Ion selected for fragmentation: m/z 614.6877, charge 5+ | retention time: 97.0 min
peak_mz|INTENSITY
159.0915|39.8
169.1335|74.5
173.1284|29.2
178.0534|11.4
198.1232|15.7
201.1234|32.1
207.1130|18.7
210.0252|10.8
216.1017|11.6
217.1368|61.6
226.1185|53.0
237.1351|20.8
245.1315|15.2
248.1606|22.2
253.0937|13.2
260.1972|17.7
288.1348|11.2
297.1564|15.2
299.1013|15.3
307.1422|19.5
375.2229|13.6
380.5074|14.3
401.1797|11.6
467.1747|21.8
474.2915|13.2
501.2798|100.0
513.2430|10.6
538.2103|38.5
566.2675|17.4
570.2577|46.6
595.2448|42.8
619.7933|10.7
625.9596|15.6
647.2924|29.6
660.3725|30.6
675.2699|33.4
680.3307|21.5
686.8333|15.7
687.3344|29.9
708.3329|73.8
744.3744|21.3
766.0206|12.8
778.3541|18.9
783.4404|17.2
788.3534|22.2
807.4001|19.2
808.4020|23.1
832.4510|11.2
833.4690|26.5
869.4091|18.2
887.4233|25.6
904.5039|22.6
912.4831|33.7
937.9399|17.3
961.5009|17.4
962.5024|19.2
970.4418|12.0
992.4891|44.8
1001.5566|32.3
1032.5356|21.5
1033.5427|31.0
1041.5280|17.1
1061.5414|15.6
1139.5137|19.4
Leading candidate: IMPQASFDQLHM(ox)VSETVHDVLHAC(cam)C(cam)K
ID confidence: high
Mods: oxidation on M12, carbamidomethylation on C24 and carbamidomethylation on C25 | Molecular formula: C130H205N37O41S4 | Calculated monoisotopic mass: 3068.3977 Da | Error: +1.5 ppm | Share of listed intensity explained: 27% | Observed mass: 3068.402 Da | Residues the ladder does not order: I1-M2, P3-M12, S14-T16, H18-D19, C25-K26
Ion assignments:
ion	m/z
a2	217.1368
b2	245.1315
PQA internal	297.1564
y2	307.1422
y9+++	380.5074
y3	467.1747
y4	538.2103
y9++	570.2577
y10++	619.7933
y5	675.2699
b12++	708.3329
y13++	778.3541
y6	788.3534
y7	887.4233
y9	1139.5137

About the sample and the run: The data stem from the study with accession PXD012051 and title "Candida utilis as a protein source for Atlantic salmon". This one is from Salmo salar. Recorded for this sample: material: blood plasma. Enzymatic digestion was performed using trypsin. The peptides were measured on Q Exactive.